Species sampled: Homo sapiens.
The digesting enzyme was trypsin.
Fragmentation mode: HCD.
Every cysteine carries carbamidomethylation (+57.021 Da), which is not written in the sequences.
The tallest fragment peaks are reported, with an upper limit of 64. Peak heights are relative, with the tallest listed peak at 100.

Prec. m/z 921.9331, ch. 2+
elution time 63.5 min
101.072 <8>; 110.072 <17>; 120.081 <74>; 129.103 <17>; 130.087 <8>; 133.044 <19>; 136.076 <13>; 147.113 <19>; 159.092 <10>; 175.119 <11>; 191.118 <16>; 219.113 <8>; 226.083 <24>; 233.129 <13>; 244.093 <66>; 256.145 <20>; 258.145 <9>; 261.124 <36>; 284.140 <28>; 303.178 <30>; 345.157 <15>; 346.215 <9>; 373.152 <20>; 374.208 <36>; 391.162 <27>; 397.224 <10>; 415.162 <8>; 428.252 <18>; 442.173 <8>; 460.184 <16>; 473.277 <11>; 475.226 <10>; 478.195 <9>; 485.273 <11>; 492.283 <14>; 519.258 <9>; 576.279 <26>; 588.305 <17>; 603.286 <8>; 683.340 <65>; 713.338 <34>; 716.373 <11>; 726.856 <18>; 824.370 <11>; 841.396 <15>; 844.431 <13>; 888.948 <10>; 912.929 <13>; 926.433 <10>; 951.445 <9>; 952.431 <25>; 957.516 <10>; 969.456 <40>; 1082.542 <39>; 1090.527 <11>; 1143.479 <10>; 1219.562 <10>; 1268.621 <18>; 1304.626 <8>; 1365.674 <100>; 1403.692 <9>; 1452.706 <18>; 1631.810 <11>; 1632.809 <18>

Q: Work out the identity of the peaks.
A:
147.113,y1
519.258,y4
576.279,y5
713.338,y6
841.396,y7
969.456,y8
1082.542,y9
1268.621,y10
1365.674,y11
683.340,y11²⁺
1452.706,y12
726.856,y12²⁺
244.093,b2
391.162,b3
478.195,b4
129.103,y1-H2O
130.087,y1-NH3
258.145,y2-H2O
824.370,y7-NH3
951.445,y8-H2O
952.431,y8-NH3
226.083,b2-H2O
373.152,b3-H2O
460.184,b4-H2O
912.929,precursor-H2O²⁺
256.145,int(PW-CO)
284.140,int(PW)
397.224,int(PWI)
101.072,imm Q
110.072,imm H
120.081,imm F
159.092,imm W

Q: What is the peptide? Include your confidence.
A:
1. ENFSPWIQQHGGWEK - 0.99

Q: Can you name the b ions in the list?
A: b2, b3 and b4.

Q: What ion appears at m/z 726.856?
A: Peak at m/z 726.856, assigned y12²⁺: the last 12 residues (SPWIQQHGGWEK), charge 2+.

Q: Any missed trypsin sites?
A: No.